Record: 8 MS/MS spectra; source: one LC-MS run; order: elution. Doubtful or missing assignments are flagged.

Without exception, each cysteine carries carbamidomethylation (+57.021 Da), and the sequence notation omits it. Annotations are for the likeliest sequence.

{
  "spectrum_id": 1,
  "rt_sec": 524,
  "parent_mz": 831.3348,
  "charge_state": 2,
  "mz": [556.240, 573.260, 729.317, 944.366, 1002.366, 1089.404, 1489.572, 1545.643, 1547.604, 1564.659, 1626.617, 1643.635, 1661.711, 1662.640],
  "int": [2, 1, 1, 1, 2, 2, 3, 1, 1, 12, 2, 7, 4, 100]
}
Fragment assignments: 556.240: b6-NH3; 573.260: b6; 729.317: b8-H2O; 1002.366: y8; 1089.404: y9; 1489.572: y13
Possible sequences: {"TATNNASSSCQST(+79.97)PR": "very low, 25%", "TATNNASS(+79.97)SCQSTPR": "very low, 15%", "TATNNASSSCQS(+79.97)TPR": "very low, 10%", "TATNNASSS(+79.97)CQSTPR": "very low, 10%", "something unlisted": "low, 40%"}

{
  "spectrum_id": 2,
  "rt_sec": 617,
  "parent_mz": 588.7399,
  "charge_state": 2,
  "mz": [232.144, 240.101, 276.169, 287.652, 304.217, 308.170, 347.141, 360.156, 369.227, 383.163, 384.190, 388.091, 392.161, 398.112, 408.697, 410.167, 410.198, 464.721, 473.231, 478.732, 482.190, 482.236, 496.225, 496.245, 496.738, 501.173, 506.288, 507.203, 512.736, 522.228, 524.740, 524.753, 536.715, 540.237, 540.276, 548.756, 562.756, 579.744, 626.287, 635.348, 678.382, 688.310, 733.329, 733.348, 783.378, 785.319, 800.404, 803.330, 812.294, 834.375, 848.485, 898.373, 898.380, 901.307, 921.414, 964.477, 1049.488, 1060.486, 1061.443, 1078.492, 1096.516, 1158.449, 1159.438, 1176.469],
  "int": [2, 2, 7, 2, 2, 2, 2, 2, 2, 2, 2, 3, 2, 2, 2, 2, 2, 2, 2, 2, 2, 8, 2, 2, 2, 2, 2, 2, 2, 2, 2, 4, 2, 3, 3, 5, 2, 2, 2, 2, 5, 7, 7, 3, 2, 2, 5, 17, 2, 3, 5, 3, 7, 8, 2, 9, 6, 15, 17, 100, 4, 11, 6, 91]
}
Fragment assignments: 276.169: y2; 392.161: y6-H2O^2+; 482.236: y8-H3PO4^2+; 522.228: y8-H2O^2+; 579.744: prec-H2O^2+; 688.310: b6-H3PO4; 800.404: y7-H3PO4; 803.330: b7-H3PO4; 898.380: y7; 901.307: b7; 1061.443: y8; 1176.469: prec
Possible sequences: {"DYPSS(+79.97)RDTR": "low, 60%", "DYPS(+79.97)SRDTR": "low, 40%"}

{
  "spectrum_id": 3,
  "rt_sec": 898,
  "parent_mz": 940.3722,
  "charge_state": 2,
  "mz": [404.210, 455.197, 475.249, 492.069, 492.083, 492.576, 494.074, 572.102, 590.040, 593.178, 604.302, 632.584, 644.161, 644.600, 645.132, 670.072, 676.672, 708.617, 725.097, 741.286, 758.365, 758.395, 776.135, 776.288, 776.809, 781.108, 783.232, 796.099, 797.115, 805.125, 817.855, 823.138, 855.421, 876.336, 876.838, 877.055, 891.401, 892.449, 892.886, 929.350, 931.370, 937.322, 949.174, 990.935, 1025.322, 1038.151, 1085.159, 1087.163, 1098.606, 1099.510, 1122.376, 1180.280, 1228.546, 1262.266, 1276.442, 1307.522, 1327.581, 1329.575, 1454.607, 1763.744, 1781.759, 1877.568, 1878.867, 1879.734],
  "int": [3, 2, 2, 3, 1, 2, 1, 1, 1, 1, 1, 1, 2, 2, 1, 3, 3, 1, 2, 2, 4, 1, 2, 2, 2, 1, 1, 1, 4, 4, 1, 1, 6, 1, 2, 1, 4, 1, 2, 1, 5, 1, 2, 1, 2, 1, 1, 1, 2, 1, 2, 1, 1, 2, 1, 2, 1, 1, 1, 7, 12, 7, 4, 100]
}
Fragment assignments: 404.210: y4; 455.197: b6-H3PO4; 475.249: y5; 604.302: y6; 741.286: b10-H3PO4; 758.365: y8; 776.288: y17^2+; 855.421: y9; 876.336: y19^2+; 876.838: y19^2+ iso1; 931.370: prec-H2O^2+; 1025.322: b12; 1122.376: b13; 1276.442: b15; 1307.522: b16-H3PO4; 1327.581: y15; 1879.734: prec
Possible sequences: {"GAAEGS(+79.97)GGDGEGPPGEAGAEK": "high, 90%"}
Molecular formula: C71H111N22O36P; Bonds covered: 8 of 20

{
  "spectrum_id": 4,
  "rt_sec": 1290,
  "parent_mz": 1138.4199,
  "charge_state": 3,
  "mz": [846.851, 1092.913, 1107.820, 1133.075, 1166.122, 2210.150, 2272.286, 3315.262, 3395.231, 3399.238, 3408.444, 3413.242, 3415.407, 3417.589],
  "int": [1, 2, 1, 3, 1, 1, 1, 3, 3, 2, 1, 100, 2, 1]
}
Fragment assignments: no assignments
Possible sequences: no confident match

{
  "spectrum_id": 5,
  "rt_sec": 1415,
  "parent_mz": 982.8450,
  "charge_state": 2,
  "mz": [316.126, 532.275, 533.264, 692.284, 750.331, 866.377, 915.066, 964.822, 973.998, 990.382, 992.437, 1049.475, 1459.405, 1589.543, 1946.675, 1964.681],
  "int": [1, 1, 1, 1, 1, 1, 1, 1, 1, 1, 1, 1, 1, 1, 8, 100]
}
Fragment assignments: 316.126: b5; 750.331: y7; 992.437: y10; 1049.475: y11; 1964.681: prec
Possible sequences: {"GGGGSGGY(+79.97)Y(+79.97)GQGGMSGGGWR": "low, 55%", "something unlisted": "low, 45%"}

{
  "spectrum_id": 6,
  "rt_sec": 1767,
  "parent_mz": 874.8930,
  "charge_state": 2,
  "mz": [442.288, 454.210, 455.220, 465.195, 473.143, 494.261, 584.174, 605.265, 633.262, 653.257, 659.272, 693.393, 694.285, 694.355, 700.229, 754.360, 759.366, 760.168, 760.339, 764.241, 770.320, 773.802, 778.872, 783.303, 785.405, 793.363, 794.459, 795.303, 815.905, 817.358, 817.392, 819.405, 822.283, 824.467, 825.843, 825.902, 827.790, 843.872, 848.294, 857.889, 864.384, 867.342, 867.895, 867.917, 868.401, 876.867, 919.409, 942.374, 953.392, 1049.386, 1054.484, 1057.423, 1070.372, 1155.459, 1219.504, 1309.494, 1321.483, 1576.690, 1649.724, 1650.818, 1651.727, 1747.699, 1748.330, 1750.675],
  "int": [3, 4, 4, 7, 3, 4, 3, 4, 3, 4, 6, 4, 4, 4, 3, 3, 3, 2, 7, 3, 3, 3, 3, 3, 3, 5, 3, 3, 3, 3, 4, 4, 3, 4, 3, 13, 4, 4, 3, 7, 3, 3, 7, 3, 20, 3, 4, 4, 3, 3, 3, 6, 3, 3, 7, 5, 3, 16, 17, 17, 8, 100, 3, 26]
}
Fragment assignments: 494.261: y4; 825.902: prec-H3PO4^2+; 1057.423: b9
Possible sequences: {"GKYSDDT(+79.97)PLPTPSYK": "low, 45%", "GKY(+79.97)SDDTPLPTPSYK": "very low, 5%", "GKYSDDTPLPT(+79.97)PSYK": "very low, 5%", "something unlisted": "low, 45%"}

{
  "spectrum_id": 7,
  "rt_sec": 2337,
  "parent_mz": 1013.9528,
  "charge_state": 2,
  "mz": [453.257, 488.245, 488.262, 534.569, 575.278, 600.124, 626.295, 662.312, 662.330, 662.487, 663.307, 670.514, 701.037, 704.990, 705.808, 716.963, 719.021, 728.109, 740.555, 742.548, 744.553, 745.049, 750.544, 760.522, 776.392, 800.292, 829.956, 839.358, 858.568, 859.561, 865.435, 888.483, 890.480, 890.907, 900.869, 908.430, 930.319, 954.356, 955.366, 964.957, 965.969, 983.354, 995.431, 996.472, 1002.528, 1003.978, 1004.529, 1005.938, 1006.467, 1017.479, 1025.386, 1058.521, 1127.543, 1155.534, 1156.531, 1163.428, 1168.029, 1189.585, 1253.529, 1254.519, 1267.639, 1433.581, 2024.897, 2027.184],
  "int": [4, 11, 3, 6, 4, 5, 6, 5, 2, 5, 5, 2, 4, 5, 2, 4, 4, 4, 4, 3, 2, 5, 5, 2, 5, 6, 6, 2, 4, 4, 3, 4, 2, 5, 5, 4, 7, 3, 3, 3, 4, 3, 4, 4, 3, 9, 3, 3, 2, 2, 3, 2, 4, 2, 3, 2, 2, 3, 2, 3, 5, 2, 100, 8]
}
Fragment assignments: 488.245: y4; 575.278: y5; 662.312: y6; 888.483: y8; 900.869: y16^2+; 908.430: y17-H3PO4^2+; 954.356: b8; 955.366: b8 iso1; 964.957: prec-H3PO4^2+; 1002.528: y9; 1025.386: b9; 1267.639: b12-H3PO4
Possible sequences: {"LLSS(+79.97)NEDDANILSSPTDR": "low, 55%", "LLS(+79.97)SNEDDANILSSPTDR": "very low, 35%"}

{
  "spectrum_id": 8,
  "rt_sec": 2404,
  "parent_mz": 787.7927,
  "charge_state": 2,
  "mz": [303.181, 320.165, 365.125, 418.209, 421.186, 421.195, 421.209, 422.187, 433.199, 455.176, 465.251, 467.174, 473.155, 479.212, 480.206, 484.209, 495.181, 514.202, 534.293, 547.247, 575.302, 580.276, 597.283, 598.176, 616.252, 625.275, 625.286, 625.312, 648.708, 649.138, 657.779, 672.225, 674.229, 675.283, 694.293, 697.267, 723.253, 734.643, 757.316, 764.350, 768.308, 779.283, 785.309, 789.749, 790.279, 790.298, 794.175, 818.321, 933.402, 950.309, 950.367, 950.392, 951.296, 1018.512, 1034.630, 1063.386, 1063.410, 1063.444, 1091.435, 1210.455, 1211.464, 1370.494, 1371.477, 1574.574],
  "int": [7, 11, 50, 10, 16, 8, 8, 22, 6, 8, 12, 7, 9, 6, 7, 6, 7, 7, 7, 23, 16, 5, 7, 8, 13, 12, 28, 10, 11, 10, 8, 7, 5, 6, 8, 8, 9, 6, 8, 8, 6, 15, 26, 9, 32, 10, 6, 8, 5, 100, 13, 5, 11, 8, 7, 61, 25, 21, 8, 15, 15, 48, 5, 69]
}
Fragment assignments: 303.181: y2; 365.125: b3; 418.209: y3; 455.176: int(FCF); 547.247: y4; 597.283: a5; 625.275: b5; 757.316: a6; 779.283: prec-NH3^2+; 785.309: b6; 790.279: y5; 950.309: y6; 1063.386: y7; 1210.455: y8; 1211.464: y8 iso1; 1370.494: y9; 1574.574: prec
Possible sequences: {"GFCFLCY(+79.97)EDQR": "very high, 99%"}
Molecular formula: C65H92N17O23PS2; Bonds covered: 8 of 10

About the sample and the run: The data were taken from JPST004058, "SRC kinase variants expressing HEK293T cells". The sample derives from Homo sapiens. Recorded for this sample: strain: HEK293T; material: cell lysate; extract: TiO2 phosphopeptide enrichment. Proteins were subjected to digestion with trypsin.